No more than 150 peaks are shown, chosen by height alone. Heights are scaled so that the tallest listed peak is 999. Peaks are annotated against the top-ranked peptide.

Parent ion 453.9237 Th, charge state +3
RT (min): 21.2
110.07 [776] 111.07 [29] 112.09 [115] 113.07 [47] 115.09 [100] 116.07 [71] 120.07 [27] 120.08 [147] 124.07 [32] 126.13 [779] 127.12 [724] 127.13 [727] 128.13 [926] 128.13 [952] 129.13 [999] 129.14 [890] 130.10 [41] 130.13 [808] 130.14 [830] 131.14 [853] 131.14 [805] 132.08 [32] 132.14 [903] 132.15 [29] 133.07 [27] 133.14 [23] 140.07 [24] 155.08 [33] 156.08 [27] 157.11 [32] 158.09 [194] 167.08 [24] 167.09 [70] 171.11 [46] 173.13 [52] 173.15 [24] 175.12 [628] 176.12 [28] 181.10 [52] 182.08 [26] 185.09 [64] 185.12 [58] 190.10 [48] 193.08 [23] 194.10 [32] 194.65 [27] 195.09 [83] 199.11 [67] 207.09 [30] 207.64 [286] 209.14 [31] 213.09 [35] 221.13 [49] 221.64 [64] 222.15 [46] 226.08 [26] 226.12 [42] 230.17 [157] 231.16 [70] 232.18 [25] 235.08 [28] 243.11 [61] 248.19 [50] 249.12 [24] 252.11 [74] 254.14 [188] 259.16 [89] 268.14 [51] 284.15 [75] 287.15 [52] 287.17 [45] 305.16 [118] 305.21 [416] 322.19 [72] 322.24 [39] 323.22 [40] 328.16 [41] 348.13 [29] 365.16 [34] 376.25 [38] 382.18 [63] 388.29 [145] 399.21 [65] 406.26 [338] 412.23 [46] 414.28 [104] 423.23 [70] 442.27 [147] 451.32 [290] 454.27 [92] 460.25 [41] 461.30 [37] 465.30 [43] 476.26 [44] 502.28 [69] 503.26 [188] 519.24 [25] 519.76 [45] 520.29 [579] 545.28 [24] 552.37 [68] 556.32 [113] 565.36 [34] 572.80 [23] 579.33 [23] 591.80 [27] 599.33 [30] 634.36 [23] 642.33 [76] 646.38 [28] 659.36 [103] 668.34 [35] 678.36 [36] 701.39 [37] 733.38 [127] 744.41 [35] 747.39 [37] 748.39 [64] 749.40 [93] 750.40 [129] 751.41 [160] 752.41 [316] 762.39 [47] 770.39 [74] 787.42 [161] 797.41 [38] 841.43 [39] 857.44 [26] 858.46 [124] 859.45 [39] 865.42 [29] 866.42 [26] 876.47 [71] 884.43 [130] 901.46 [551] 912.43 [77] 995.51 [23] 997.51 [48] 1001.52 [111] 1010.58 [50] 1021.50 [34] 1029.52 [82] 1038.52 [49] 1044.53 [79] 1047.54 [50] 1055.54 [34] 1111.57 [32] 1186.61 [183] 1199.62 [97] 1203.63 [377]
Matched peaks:
  175.12 y1 +R
  322.19 y2 +F
  423.23 y3 +T
  520.29 y4 +P
  442.27 b1 +[TMTpro]-H
  221.64 b1(2+)
  556.32 b2 +N
  157.11 y1-H2O
  158.09 y1-NH3
  305.16 y2-NH3
  502.28 y4-H2O
  503.26 y4-NH3
  659.36 y5-NH3
  787.42 y6-NH3
  901.46 y7-NH3
  412.23 b4-NH3(2+)
  414.28 a1
  399.21 int. NQR
  110.07 imm(H)
  112.09 imm(R-NH3)
  120.08 imm(F)
  305.21 cleaved tag
  126.13 reporter
  127.12 reporter
  127.13 reporter
  128.13 reporter
  128.13 reporter
  129.13 reporter
  129.14 reporter
  130.13 reporter
  130.14 reporter
  131.14 reporter
  131.14 reporter
  132.14 reporter
  132.15 reporter
  133.14 reporter
  111.07 imm(H) M+1
  176.12 y1 M+1
Interpretation: [TMTpro]-HNQRPTFR 99%
Theoretical neutral mass: 1358.7492 Da; Error: +0.0 ppm; Explained intensity: 67%; Bond coverage: 6 of 7; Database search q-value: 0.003; From protein: Filamin-A (Flna, Q8BTM8); Location: 93-100; Taxon: Mus musculus; Order taken from the database: Q3-R4

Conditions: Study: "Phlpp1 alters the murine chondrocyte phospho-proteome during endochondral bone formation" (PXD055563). Organism: Mus musculus. The sample: material: chondrocytes; extract: total protein (unenriched); fraction: 11. Digested with trypsin. Tandem mass spectra were obtained on Orbitrap Fusion Lumos.